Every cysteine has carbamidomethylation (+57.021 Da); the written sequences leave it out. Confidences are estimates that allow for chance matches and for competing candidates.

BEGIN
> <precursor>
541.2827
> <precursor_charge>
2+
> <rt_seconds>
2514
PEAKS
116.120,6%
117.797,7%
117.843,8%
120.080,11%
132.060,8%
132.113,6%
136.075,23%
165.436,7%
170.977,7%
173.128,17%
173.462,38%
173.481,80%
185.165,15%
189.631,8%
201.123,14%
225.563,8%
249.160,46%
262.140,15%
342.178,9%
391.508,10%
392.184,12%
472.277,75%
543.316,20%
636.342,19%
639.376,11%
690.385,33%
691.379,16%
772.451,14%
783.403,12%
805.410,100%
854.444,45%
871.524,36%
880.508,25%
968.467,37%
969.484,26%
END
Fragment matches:
ion	m/z
Imm-F	120.080
Imm-Y	136.075
a2	249.160
y2	262.140
b3	392.184
y4	472.277
y5	543.316
y6	690.385
y7	805.410
y8	968.467
Interpretation: IYDFAPLDK
Posterior probability: 99%
Mods: none
Precursor error: +1.6 ppm
Intensity explained: 45%
Cleavages seen: 6 of 8
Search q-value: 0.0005
From protein: Glutathione peroxidase (gpx1, B6K027)
Protein positions: 83-91
Stretches of unproven order: P6-L7, D8-K9

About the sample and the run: The material is from Schizosaccharomyces japonicus. Protein cleavage by trypsin. Instrument and fragmentation method: Orbitrap Fusion, HCD.